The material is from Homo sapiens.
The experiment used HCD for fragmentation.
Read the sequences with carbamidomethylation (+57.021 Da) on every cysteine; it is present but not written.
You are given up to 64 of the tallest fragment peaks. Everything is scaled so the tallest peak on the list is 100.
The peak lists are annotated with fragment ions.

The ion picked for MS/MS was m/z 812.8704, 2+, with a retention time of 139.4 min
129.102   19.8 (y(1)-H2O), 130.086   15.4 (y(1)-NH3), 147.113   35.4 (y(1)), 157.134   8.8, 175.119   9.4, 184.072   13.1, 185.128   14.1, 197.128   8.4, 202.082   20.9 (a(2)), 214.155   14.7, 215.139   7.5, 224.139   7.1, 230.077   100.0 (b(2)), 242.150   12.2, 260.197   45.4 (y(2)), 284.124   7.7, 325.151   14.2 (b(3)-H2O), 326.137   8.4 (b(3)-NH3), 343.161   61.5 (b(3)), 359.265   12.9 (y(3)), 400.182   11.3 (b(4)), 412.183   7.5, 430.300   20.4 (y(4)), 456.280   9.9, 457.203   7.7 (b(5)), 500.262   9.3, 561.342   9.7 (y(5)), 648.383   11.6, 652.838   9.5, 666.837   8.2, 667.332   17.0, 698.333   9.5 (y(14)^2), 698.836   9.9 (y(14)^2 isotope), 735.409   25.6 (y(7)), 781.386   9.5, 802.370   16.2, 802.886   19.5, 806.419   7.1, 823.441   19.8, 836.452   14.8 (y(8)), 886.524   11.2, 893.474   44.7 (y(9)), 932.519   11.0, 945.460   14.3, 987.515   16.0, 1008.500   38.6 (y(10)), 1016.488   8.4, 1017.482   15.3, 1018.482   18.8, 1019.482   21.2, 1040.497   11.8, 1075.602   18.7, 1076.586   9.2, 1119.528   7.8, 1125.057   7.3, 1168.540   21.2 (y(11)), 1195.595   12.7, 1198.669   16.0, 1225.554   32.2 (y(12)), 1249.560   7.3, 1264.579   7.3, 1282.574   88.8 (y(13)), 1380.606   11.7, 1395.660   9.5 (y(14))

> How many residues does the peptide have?
16 residues long.

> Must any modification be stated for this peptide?
Yes, it bears deamidation on N7.

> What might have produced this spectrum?
NDLGGCN(+0.98)GTSSMAVIK
Est. probability: 0.99

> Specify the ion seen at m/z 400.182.
m/z 400.182 is assigned as b(4), that is, the first 4 residues (NDLG), charge 1+.